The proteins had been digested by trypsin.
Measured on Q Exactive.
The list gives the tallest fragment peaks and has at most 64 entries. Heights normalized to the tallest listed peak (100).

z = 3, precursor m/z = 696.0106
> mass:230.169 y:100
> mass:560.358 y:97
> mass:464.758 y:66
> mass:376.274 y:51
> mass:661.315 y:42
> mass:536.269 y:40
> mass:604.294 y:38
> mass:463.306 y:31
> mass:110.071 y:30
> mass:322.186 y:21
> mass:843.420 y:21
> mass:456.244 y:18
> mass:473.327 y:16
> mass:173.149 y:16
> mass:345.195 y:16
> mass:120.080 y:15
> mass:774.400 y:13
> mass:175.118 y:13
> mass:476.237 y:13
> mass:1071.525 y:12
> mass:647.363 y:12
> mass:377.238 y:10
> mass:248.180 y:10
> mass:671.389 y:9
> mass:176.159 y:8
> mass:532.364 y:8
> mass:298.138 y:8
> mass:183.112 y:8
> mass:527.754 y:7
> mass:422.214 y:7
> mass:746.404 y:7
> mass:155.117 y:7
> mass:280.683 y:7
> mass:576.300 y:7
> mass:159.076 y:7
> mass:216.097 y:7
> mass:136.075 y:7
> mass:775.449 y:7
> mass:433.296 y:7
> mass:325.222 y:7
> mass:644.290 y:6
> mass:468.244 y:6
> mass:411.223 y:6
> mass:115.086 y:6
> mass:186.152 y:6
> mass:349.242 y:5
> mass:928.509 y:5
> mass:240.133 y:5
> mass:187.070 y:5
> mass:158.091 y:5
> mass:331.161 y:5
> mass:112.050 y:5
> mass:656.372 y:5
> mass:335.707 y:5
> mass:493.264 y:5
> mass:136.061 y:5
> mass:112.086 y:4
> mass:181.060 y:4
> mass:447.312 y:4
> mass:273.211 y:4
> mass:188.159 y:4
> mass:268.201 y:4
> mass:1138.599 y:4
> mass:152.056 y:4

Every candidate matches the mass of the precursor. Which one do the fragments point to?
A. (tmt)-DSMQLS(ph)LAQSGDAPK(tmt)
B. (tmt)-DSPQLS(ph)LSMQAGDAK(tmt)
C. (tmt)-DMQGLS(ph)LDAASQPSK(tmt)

Answer C: (tmt)-DMQGLS(ph)LDAASQPSK(tmt). Matched b and y ions stand at 3 for A, 3 for B and 10 for C.

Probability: 0.90
Annotated peaks:
  376.274 y1
  463.306 y2
  560.358 y3
  280.683 y3(2+)
  775.449 y5
  345.195 b1
  476.237 b2
  604.294 b3
  661.315 b4
  774.400 b5
  671.389 y4-NH3
  335.707 y4-H2O(2+)
  644.290 b4-NH3
  843.420 b6-H3PO4
  1071.525 b8-H3PO4
  576.300 a3
  746.404 a5
  230.169 cleaved tag